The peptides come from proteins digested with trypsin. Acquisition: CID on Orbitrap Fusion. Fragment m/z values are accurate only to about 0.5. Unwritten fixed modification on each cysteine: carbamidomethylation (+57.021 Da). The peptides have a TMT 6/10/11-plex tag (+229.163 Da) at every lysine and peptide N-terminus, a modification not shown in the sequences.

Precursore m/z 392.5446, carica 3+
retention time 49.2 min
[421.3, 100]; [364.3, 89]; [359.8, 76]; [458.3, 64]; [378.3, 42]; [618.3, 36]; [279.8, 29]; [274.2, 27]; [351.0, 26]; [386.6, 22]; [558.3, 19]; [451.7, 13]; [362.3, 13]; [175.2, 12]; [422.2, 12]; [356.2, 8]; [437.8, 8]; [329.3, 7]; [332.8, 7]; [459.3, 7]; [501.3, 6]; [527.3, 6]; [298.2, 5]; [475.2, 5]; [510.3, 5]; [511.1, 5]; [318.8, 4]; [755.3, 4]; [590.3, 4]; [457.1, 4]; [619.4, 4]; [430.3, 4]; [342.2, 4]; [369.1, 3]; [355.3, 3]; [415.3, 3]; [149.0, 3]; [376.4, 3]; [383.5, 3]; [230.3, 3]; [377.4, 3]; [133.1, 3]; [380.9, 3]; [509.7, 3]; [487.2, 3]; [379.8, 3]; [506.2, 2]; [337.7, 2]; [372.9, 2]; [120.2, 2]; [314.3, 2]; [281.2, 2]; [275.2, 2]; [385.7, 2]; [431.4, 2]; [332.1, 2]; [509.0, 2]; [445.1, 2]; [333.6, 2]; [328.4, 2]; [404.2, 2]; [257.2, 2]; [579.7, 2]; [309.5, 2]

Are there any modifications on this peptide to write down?
No, nothing to report.

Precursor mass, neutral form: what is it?
1174.612 Da; that is (m/z − 1.00728) times 3.

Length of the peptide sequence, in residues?
7 residues.

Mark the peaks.
175.2 y1 +R, 274.2 y2 +V, 421.3 y3 +F, 558.3 y4 +H, 279.8 y4++, 359.8 y5++ +C, 329.3 b1 +V, 458.3 b2 +E, 618.3 b3 +C, 378.3 b4++ +H, 451.7 b5++ +F, 501.3 b6++ +V, 430.3 a2, 386.6 precursor-H2O+++, 120.2 imm(F), 422.2 y3 isotope, 459.3 b2 isotope, 619.4 b3 isotope

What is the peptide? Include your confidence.
1. VECHFVR	0.99

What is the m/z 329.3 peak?
The peak at m/z 329.3 comes from b1, that is, the first residue (V), charge 1+.

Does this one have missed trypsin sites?
Missed sites: 0.

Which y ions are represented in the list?
y1, y2, y3, y4 and y5.